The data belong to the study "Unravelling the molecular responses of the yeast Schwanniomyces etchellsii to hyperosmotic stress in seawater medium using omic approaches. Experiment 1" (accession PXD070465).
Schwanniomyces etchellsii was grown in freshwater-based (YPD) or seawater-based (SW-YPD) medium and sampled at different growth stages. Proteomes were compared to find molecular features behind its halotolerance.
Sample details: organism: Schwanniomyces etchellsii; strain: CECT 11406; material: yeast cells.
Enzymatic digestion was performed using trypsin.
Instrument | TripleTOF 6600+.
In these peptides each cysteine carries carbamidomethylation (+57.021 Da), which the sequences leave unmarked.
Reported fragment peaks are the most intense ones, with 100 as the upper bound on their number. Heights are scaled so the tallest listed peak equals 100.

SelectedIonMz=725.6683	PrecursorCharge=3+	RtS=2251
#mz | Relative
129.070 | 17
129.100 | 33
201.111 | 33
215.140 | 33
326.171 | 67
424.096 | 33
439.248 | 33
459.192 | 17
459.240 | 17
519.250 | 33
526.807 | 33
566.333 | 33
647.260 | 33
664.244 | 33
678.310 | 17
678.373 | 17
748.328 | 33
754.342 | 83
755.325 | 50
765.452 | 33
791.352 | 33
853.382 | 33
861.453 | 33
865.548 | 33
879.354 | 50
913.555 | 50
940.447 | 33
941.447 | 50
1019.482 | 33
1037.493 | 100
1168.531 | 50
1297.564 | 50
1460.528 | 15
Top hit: [+42.0106]-SITLNSGYEMPSVGFGCWK [good]
Mods: acetylation on the N-terminus
Calculated monoisotopic mass: 2173.9813 Da
Backbone bonds with an ion: 5 of 18
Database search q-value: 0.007
Order not shown by the fragments: S1-Y8, S12-V13, G14-K19
Identified fragments:
y9: 1037.493
y6: 754.342
b3-H2O: 326.171
y10: 1168.531
y11: 1297.564
a2: 215.140
b4-H2O: 439.248
y9++: 519.250
y8: 940.447
y9-H2O: 1019.482